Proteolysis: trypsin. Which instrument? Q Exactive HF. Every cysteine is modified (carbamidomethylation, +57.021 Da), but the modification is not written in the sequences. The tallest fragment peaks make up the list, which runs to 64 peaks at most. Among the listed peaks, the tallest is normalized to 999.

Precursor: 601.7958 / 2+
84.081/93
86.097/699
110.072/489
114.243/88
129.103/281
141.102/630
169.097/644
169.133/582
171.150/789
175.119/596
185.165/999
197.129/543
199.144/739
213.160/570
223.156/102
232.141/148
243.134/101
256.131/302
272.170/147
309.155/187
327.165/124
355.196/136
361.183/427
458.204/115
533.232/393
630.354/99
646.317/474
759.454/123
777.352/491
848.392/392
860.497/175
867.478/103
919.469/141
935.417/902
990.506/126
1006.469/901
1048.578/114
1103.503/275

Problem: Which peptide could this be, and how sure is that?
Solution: VPASAMLGDEGR
Assignment confidence: 0.99
Other candidates: none

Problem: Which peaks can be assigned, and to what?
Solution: {"imm(L/I)": 86.10, "internal PA-CO": 141.10, "internal PA": 169.10, "a2": 169.13, "y1": 175.12, "b2": 197.13, "y2": 232.14, "internal PAS": 256.13, "internal PASA": 327.17, "b4": 355.20, "y3": 361.18, "y4-H2O": 458.20, "y5": 533.23, "y6": 646.32, "y7": 777.35, "y8": 848.39, "y9": 935.42, "y10": 1006.47, "y11": 1103.50}

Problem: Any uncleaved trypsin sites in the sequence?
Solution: No missed sites.

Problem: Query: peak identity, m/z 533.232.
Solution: The ion y5 gives the peak at m/z 533.232; it corresponds to the last 5 residues (GDEGR), charge 1+.

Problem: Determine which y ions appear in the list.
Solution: y1, y2, y3, y5, y6, y7, y8, y9, y10 and y11.

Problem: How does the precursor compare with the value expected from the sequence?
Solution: Referenced to the computed m/z of 601.7953, the error is +0.8 ppm.